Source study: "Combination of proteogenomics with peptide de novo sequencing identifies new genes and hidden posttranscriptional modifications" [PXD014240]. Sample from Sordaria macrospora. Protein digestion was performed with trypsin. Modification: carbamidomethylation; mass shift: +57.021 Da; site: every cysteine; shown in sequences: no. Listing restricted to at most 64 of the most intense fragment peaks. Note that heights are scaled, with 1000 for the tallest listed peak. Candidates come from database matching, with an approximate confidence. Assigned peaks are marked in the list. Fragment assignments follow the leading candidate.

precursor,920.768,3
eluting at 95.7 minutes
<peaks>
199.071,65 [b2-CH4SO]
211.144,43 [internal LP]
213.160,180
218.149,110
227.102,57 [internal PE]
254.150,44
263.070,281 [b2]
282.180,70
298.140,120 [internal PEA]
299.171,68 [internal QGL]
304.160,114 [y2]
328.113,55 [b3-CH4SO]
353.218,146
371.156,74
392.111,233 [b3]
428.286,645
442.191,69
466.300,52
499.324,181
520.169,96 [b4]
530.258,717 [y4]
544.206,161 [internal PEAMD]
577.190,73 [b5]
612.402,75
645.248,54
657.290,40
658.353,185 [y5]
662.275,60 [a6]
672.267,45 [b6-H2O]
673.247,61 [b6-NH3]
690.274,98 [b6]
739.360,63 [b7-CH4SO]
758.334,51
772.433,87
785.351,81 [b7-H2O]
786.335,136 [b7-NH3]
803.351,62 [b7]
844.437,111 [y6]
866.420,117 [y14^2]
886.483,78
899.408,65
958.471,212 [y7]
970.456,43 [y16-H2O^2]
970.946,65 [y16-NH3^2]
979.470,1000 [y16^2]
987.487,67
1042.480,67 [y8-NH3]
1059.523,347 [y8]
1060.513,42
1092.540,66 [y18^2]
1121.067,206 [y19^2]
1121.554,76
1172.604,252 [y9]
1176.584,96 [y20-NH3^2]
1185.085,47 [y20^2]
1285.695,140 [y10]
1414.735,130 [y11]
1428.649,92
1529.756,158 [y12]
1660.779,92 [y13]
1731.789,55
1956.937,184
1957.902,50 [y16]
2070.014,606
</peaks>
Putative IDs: {"M[Oxidation]DEQGLLPEAMDELLTNWKPEER": 0.99}
Mods: oxidation on M1 | Elemental formula: C118H186N30O42S2 | Theoretical neutral mass: 2759.2782 Da | Bonds covered: 18 of 22 | From protein: aromatic-amino-acid transaminase (SMACR_04612, A0A8S9A1H6) | Location: 270-292 | Taxon: Sordaria macrospora | Order taken from the database: M1-D2, P8-E9, P20-E21, E22-R23